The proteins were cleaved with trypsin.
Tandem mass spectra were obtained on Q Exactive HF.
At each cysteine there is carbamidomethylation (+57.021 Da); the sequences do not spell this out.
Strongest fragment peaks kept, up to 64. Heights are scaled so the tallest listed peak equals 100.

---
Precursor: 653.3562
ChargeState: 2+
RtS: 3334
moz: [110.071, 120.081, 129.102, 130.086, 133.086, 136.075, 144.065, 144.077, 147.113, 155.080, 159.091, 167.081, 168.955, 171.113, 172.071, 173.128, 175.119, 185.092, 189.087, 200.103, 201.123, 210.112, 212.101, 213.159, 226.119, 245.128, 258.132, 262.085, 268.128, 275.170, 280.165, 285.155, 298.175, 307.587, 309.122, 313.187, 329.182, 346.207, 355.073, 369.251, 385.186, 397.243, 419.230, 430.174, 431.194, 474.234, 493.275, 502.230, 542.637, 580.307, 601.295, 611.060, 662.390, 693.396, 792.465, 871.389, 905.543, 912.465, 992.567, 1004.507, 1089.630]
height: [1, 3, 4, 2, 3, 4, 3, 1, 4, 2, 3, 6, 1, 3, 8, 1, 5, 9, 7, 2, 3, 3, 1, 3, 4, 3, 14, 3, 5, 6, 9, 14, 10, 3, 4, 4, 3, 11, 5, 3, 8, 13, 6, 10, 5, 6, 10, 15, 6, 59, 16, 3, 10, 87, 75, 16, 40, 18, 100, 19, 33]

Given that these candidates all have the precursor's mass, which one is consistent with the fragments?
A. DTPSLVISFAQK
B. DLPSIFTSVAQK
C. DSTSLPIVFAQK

A; DTPSLVISFAQK.

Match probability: 99%
Fragment matches: 147.113 = y1; 275.170 = y2; 346.207 = y3; 493.275 = y4; 580.307 = y5; 693.396 = y6; 792.465 = y7; 905.543 = y8; 992.567 = y9; 1089.630 = y10; 129.102 = y1-H2O; 130.086 = y1-NH3; 329.182 = y3-NH3; 189.087 = a2; 167.081 = int PS-H2O; 173.128 = int SL-CO; 185.092 = int PS; 200.103 = int AQ; 201.123 = int SL; 213.159 = int LV; 280.165 = int PSL-H2O; 298.175 = int PSL; 397.243 = int PSLV; 419.230 = int ISFA; 120.081 = immonium F